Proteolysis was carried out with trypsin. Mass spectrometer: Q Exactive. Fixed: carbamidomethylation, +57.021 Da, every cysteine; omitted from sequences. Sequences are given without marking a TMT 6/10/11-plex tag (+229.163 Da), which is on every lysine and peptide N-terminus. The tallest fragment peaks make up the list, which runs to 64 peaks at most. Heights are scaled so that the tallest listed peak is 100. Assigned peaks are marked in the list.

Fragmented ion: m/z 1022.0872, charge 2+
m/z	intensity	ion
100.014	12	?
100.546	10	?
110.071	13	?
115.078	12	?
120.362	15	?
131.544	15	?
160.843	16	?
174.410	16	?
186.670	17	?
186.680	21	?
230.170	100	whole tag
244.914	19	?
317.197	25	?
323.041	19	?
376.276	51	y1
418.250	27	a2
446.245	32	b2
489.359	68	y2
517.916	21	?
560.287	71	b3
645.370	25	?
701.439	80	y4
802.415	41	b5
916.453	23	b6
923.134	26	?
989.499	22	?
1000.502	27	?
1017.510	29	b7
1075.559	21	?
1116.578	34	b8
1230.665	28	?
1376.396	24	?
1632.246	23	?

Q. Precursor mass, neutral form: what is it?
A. A neutral mass of 2042.160 Da follows from (m/z − 1.00728) × 2.

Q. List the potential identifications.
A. SENLENTVIIPDIK (confidence 99%)

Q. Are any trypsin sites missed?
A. It has none.